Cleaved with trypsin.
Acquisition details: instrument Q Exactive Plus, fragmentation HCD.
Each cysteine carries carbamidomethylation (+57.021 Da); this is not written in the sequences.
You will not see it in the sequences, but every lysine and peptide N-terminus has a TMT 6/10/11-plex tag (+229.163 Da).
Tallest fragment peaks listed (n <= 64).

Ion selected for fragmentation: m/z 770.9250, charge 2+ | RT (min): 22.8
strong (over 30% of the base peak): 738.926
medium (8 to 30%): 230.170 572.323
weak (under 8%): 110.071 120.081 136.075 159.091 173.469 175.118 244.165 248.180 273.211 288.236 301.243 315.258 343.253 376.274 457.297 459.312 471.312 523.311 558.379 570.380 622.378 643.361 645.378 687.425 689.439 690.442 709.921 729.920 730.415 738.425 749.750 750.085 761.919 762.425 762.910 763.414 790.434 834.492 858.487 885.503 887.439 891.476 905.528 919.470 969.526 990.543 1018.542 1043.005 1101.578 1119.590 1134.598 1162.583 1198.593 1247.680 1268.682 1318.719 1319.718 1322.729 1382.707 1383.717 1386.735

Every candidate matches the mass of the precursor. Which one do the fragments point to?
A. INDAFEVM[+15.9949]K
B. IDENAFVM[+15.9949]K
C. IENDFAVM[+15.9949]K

A fits best.

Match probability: 0.99
Interpreted peaks: [(376.274, "y1"), (523.311, "y2"), (622.378, "y3"), (969.526, "y6"), (1198.593, "y8"), (343.253, "b1"), (457.297, "b2"), (572.323, "b3"), (643.361, "b4"), (790.434, "b5"), (919.470, "b6"), (1018.542, "b7"), (459.312, "y2-CH4SO"), (558.379, "y3-CH4SO"), (687.425, "y4-CH4SO"), (834.492, "y5-CH4SO"), (905.528, "y6-CH4SO"), (1134.598, "y8-CH4SO"), (1101.578, "b8-CH4SO"), (315.258, "a1"), (891.476, "a6"), (990.543, "a7"), (738.926, "parent-CH4SO++"), (761.919, "parent-H2O++"), (120.081, "imm. F"), (230.170, "cleaved tag")]